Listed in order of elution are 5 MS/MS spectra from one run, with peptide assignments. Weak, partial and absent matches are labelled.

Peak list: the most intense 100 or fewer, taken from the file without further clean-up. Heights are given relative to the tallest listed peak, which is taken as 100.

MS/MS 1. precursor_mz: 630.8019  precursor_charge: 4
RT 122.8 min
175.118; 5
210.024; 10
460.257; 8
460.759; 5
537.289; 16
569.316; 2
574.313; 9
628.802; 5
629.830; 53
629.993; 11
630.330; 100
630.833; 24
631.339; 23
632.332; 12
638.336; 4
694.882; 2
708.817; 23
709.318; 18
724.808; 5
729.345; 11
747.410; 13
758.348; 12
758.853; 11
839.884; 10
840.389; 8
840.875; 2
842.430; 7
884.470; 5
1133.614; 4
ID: LRGNQC[Carbamidomethyl]IYVC[Carbamidomethyl]ADDAHGSAIMLR
Conf.: high, 90%
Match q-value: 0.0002; Organism: Pseudomonas putida; Measured neutral mass: 2519.178 Da
Fragment ions: 175.118 [y1], 569.316 [b5], 628.802 [y12++], 708.817 [y13++], 709.318 [y13++ isotope], 729.345 [b6], 747.410 [y7], 758.348 [y14++], 758.853 [y14++ isotope], 839.884 [y15++], 840.389 [y15++ isotope], 842.430 [b7], 884.470 [y8]

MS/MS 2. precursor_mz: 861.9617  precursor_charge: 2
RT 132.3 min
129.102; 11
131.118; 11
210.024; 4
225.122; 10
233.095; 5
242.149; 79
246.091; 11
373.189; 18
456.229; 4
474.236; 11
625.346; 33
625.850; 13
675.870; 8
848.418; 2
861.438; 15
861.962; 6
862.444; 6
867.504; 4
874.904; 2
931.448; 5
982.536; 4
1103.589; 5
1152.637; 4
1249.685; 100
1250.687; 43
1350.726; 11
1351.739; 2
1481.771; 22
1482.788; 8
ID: IQMTPGLDSQHLAALK
Conf.: high, 90%
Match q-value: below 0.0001; Organism: Pseudomonas putida; Measured neutral mass: 1721.909 Da
Fragment ions: 129.102 [y1-H2O], 225.122 [b2-NH3], 233.095 [internal MT], 242.149 [b2], 373.189 [b3], 456.229 [b4-H2O], 474.236 [b4], 625.346 [y12++], 625.850 [y12++ isotope], 675.870 [y13++], 861.962 [precursor++], 867.504 [y8], 982.536 [y9], 1152.637 [y11], 1249.685 [y12], 1250.687 [y12 isotope], 1350.726 [y13], 1351.739 [y13 isotope], 1481.771 [y14]

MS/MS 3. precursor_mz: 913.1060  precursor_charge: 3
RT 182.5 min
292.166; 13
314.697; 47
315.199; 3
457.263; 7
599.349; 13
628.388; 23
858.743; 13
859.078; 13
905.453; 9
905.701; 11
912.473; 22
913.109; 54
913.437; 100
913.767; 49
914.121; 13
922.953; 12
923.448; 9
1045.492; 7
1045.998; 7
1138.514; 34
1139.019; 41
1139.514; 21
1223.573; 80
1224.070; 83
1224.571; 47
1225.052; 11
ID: YKGLGEMNPDQLWETTMDPTVRR
Conf.: low, 60%
Measured neutral mass: 2736.296 Da
Fragment ions: 292.166 [b2], 314.697 [y5++], 315.199 [y5++ isotope], 628.388 [y5], 913.109 [precursor+++], 913.437 [precursor+++ isotope], 913.767 [precursor+++ 2nd isotope], 922.953 [y15++], 923.448 [y15++ isotope], 1045.492 [y17++], 1045.998 [y17++ isotope], 1138.514 [y19++], 1139.019 [y19++ isotope], 1139.514 [y19++ 2nd isotope], 1223.573 [y21++], 1224.070 [y21++ isotope], 1224.571 [y21++ 2nd isotope]

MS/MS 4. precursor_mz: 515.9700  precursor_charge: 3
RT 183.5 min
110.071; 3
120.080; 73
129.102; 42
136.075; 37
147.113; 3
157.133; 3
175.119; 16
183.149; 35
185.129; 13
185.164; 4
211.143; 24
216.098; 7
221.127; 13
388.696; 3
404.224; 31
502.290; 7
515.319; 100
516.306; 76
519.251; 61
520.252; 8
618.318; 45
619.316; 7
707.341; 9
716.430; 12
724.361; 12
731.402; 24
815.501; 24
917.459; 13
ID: LKFIDVVIVDTAGR
Conf.: high, 90%
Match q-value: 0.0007; Organism: Pseudomonas putida; Measured neutral mass: 1544.888 Da
Fragment ions: 120.080 [immonium F], 175.119 [y1], 404.224 [y4], 519.251 [y5], 520.252 [y5 isotope], 618.318 [y6], 619.316 [y6 isotope], 716.430 [b6], 731.402 [y7], 815.501 [b7]

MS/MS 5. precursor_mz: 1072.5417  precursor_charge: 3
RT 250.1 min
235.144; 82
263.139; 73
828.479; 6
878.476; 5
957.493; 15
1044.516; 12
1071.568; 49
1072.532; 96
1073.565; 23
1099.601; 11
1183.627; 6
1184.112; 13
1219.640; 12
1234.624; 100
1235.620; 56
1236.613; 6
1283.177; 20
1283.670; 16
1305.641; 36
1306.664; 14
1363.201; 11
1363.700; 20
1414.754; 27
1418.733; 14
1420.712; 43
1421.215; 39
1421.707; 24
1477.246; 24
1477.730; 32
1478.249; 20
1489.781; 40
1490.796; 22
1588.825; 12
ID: YVLDC[Carbamidomethyl]GAAGDLLELHVALAPC[Carbamidomethyl]VIGYAEIGR
Conf.: high, 90%
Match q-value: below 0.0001; Organism: Pseudomonas putida; Measured neutral mass: 3214.603 Da
Fragment ions: 235.144 [a2], 263.139 [b2], 878.476 [y8], 1183.627 [y22++], 1234.624 [y11], 1235.620 [y11 isotope], 1236.613 [y11 2nd isotope], 1283.177 [y25++], 1283.670 [y25++ isotope], 1305.641 [y12], 1363.201 [y26++], 1363.700 [y26++ isotope], 1418.733 [y13], 1420.712 [y27++], 1421.215 [y27++ isotope], 1421.707 [y27++ 2nd isotope], 1477.246 [y28++], 1489.781 [y14], 1490.796 [y14 isotope], 1588.825 [y15]

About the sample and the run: The sample under study is from Pseudomonas putida KT2440. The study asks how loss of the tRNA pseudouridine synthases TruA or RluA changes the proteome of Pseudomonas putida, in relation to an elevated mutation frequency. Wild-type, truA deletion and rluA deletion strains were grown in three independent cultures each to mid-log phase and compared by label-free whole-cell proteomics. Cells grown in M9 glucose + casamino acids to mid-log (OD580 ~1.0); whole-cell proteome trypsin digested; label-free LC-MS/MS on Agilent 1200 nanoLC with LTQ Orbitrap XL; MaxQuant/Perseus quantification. The sample: strain: PaW85 (KT2440 isogenic); material: whole cells; genotype: rluA deletion; medium: M9 glucose + casamino acids; time: mid-log phase. The proteins were cleaved with trypsin. Instrument = LTQ Orbitrap XL.